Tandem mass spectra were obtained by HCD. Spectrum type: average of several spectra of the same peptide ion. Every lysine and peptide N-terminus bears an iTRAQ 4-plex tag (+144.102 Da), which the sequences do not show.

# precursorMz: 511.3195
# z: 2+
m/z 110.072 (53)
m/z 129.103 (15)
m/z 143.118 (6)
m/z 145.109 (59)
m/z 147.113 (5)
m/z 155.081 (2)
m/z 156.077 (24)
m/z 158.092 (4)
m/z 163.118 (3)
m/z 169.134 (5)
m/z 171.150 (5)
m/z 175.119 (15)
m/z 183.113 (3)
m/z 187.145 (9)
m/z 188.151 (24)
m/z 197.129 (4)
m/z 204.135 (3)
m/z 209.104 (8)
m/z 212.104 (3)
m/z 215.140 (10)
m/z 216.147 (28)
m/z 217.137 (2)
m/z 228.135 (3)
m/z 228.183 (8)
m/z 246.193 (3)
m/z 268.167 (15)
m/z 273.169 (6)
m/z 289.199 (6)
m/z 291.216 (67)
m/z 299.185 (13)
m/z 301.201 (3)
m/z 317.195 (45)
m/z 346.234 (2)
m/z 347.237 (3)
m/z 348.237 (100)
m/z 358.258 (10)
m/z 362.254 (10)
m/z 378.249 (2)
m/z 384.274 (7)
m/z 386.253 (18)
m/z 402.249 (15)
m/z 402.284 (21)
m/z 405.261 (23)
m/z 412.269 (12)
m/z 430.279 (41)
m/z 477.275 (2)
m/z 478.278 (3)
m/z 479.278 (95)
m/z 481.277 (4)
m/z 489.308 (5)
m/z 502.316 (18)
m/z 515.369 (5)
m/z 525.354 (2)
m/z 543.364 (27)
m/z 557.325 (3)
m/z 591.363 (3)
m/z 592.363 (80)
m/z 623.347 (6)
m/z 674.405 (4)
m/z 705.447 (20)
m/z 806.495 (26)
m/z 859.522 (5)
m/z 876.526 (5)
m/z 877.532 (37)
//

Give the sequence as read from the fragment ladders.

Precursor m/z 511.3195, charge 2+, neutral mass 1020.624 Da.

y ions: C-terminus first, starting mass water plus a proton (19.018):
y1 291.216: +272.198 = K(+144.10)
y2 348.237: +57.021 = G
y3 479.278: +131.041 = M
y4 592.363: +113.085 = L/I
y5 705.447: +113.084 = L/I
y6 806.495: +101.048 = T
Delta mass, final y ion to intact peptide (MH+): 215.14 = A with the terminal +144.10

b fragments, read from the N-terminus, starting with one proton (1.007):
b1 216.147: +215.140 = A with the terminal +144.10
b2 317.195: +101.048 = T
b3 430.279: +113.084 = L/I
b4 543.364: +113.085 = L/I
b5 674.405: +131.041 = M
What is left from the last b ion to MH+ less water: 329.22 = a gap (could be G + K(+144.10), in either order)

The matched peptide reads ATILMGK and has a calculated mass of 1020.625 Da. The ladders do not distinguish L from I.

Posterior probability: 99%
Matched peaks: 348.237 [y2], 479.278 [y3], 592.363 [y4], 291.216 [y1], 145.109 [tag ion], 317.195 [b2], 430.279 [b3], 216.147 [b1], 543.364 [b4], 806.495 [y6], 188.151 [a1], 402.284 [a3], 705.447 [y5], 502.316 [precursor-H2O^2], 299.185 [b2-H2O], 412.269 [b3-H2O], 215.140 [TI internal], 187.145 [TI-CO internal], 289.199 [a2], 515.369 [a4], 197.129 [TI-H2O internal], 674.405 [b5], 525.354 [b4-H2O]